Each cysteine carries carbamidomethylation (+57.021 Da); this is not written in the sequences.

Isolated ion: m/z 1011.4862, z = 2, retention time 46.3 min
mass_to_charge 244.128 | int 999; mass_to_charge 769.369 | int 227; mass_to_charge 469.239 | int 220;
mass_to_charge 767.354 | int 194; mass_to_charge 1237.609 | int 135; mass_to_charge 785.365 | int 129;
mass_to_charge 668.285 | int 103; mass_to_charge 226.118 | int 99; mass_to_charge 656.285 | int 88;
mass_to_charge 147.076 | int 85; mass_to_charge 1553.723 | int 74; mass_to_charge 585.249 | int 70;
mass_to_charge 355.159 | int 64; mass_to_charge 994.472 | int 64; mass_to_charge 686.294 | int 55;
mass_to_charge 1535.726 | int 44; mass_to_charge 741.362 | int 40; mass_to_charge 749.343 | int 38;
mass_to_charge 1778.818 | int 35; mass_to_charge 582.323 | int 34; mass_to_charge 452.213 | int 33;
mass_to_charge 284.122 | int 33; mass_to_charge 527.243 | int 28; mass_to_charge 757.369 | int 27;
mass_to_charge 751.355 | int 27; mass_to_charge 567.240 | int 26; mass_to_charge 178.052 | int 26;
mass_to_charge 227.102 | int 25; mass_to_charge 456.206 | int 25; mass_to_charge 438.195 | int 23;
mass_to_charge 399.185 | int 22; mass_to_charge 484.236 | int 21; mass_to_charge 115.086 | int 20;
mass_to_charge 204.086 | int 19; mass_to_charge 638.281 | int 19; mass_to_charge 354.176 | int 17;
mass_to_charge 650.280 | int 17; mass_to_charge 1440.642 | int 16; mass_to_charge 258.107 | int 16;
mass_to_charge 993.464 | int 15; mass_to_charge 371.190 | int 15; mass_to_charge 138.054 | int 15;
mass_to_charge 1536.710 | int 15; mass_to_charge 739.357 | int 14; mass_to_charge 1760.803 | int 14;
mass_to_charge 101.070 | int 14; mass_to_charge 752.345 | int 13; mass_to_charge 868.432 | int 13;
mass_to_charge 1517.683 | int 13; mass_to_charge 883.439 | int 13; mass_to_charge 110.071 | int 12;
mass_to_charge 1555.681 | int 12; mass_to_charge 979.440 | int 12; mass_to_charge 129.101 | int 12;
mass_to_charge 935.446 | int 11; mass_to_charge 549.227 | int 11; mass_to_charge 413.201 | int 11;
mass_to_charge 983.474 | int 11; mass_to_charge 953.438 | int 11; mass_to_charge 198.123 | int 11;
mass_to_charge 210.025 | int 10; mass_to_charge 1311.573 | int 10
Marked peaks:
101.070  immonium Q
147.076  y1
226.118  y2-H2O
227.102  y2-NH3
244.128  y2
258.107  int. EQ
284.122  b3
354.176  y3-H2O
355.159  b4
371.190  int. QEL
399.185  int. PATE
438.195  b5-H2O
452.213  y4-NH3
456.206  b5
469.239  y4
527.243  int. PATEQ
567.240  b6-H2O
582.323  y5
585.249  b6
656.285  int. PATEQE
668.285  b7-H2O
686.294  b7
757.369  a8
767.354  b8-H2O
785.365  b8
935.446  b10-H2O
1237.609  y11
1440.642  b14
1535.726  b15-H2O
1536.710  b15-NH3
1553.723  b15
1778.818  b17
Best match: PGEATETVPATEQELPQPQ (prob. 0.99)
PTMs: none | Chemical formula: C86H136N22O34 | Mass error: -0.5 ppm | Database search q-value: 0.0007 | Precursor neutral mass: 2020.958 Da | Stretches of unproven order: P1-E3, P9-E14, P16-Q17

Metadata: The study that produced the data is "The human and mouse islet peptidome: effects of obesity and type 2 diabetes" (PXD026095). Organisms in this study: Homo sapiens and Mus musculus. The samples were not digested with a protease. Instrument | Q Exactive.